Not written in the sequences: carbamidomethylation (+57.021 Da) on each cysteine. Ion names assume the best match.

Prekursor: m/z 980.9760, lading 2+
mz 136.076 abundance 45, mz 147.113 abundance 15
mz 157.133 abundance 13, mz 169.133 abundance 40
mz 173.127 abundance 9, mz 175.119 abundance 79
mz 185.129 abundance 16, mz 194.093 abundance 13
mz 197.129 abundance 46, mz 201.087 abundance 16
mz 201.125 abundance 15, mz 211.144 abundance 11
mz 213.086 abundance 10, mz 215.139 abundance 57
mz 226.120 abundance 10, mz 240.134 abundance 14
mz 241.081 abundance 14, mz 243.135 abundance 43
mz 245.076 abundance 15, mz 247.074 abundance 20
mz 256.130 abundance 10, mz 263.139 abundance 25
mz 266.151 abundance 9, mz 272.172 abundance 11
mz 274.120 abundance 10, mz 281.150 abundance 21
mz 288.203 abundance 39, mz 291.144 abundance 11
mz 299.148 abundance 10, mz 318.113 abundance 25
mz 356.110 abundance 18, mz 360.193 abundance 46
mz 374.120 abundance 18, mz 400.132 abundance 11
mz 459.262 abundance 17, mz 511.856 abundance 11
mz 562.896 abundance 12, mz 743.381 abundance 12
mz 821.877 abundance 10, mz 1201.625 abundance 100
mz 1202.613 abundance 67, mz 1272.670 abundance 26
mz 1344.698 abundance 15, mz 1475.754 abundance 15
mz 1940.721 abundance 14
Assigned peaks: 136.076 is imm Y, 175.119 is y1+, 215.139 is a2+, 240.134 is AAP internal, 243.135 is b2+, 274.120 is MAA internal, 288.203 is y2+, 318.113 is DMA internal, 356.110 is EED-H2O internal, 360.193 is PVY internal, 374.120 is EED internal, 459.262 is PVYV internal, 743.381 is y5+, 1201.625 is y9+, 1272.670 is y10+
Best hit: IEEDMAAPVYVYYELR (prob. 90%)
PTMs: none | Theoretical neutral mass: 1959.9288 Da | Precursor mass error: +4.4 ppm | Matched intensity: 52% | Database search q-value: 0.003 | Protein: ALA-interacting subunit (CHLRE_06g278300v5, A0A2K3DPF9)

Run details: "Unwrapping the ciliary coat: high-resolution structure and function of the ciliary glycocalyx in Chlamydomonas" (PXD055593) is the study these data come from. Organism: Chlamydomonas reinhardtii. Sample details: strain: M32; genotype: wild type; material: isolated cilia. Cleavage enzyme: trypsin. How were the spectra acquired? On Q Exactive HF, using HCD.